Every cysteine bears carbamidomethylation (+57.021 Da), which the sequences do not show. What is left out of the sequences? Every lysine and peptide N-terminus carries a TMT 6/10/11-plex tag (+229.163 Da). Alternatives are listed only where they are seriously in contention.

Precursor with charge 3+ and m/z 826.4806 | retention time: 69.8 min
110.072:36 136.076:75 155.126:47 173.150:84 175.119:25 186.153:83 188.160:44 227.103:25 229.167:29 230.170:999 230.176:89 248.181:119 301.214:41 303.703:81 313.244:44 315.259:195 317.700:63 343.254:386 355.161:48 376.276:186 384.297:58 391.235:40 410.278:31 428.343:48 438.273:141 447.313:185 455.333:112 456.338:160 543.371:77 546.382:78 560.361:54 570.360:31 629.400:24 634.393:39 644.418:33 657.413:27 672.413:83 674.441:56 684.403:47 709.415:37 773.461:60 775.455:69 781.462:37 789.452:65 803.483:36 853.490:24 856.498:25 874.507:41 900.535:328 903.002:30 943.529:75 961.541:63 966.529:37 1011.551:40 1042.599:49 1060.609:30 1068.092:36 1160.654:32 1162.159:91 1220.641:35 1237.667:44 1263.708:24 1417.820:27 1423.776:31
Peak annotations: int PE (227.103) | cleaved tag (230.170) | a1 (315.259) | b1 (343.254) | int PEQ (355.161) | y1 (376.276) | a2 (428.343) | y2 (447.313) | b2 (456.338) | b3 (543.371) | y3 (546.382) | y7++ (629.400) | a4 (644.418) | y4-NH3 (657.413) | b4 (672.413) | y4 (674.441) | y8++ (709.415) | b5 (773.461) | b10++ (789.452) | y5 (803.483) | b6-H2O (856.498) | b6 (874.507) | y6 (900.535) | b7-H2O (943.529) | b7 (961.541) | b13++ (966.529) | y14++ (1011.551) | b8-H2O (1042.599) | b8 (1060.609) | y15++ (1068.092) | b9 (1220.641) | y8 (1417.820)
What it could be:
* LISETTSVCKPEQVAK 99%
PTMs: only the fixed ones
Monoisotopic mass: 2476.4179 Da
Error: +0.8 ppm
Share of listed intensity explained: 67%
Bonds covered: 15 of 15
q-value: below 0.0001
From protein: 3-ketodihydrosphingosine reductase (KDSR, Q06136)
Species: Homo sapiens
Measured neutral mass: 2476.420 Da

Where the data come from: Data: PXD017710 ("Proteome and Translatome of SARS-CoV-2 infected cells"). Sample origin: Homo sapiens. Recorded for this sample: run type: fraction series; material: cells; fraction: 6. Proteolysis was carried out with trypsin. Tandem mass spectra were obtained on Q Exactive HF by means of HCD fragmentation.